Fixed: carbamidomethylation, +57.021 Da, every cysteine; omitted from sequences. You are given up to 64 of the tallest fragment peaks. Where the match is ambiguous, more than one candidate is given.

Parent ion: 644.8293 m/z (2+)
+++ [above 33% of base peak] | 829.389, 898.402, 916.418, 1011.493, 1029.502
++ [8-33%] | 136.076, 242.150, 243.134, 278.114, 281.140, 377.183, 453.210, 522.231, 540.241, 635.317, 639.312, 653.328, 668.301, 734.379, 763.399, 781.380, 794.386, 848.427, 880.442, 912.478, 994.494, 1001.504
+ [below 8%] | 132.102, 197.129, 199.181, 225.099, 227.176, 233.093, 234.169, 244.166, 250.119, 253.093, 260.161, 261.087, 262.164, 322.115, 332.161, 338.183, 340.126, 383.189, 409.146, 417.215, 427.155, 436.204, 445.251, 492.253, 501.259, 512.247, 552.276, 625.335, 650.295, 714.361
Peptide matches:
* YNVISHDSIQI | 0.99
Elemental formula: C57H89N15O19; Explained intensity: 66%; Backbone bonds with an ion: 7 of 10; Precursor neutral mass: 1287.644 Da; Cleavage: one end was not made by the enzyme; Stretches of unproven order: Y1-N2, I4-H6
Peak assignments: y1 (132.102); immonium Y (136.076); internal SH (225.099); y2-H2O (242.150); y2-NH3 (243.134); a2 (250.119); internal HD (253.093); y2 (260.161); b2-NH3 (261.087); b2 (278.114); internal SHD-H2O (322.115); internal ISH (338.183); internal SHD (340.126); b3 (377.183); internal SHDS (427.155); internal ISHD (453.210); b6 (714.361); y7-H2O (781.380); b7 (829.389); b8-H2O (898.402); y8 (912.478); b8 (916.418); a9 (1001.504); b9-H2O (1011.493); b9 (1029.502)

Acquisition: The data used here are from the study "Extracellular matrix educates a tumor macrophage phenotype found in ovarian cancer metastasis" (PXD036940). In terms of species, the sample is from Homo sapiens. Recorded for this sample: clinical group: ovarian cancer metastasis; extract: ECM enrichment, urea solubilization, trypsin digest. Enzymatic digestion was performed using trypsin. The peptides were measured on Q Exactive.